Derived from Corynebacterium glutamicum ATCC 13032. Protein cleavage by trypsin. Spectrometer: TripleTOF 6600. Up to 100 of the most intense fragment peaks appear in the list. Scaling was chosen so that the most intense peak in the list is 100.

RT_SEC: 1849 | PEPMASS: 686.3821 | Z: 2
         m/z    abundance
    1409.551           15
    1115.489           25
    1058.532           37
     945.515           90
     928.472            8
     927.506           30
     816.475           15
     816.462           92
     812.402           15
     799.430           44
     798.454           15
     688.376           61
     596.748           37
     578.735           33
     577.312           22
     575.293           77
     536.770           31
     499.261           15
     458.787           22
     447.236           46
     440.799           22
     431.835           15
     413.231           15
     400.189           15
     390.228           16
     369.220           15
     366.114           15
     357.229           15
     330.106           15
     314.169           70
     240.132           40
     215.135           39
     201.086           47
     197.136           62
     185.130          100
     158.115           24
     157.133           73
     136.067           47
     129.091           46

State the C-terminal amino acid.
Residue: arginine (R).

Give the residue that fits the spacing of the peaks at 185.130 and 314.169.
With a residue mass of 129.043, glutamate (E) matches the gap of 129.039.

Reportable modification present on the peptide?
Negative.

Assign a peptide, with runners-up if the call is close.
* LAEIEKLQGNTR, 99%

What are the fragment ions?
447.236 y4; 575.293 y5; 688.376 y6; 816.462 y7; 945.515 y8; 185.130 b2; 314.169 b3; 798.454 y7-H2O; 927.506 y8-H2O; 928.472 y8-NH3; 157.133 a2; 201.086 internal-AE

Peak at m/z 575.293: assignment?
The identity of the m/z 575.293 peak is y5: the last 5 residues (QGNTR), charge 1+.

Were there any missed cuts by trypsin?
No cut occurred after K6, so the count is 1.

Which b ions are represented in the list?
b2 and b3.

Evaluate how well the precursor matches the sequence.
From the calculated m/z, 686.3832, an error of -1.6 ppm follows.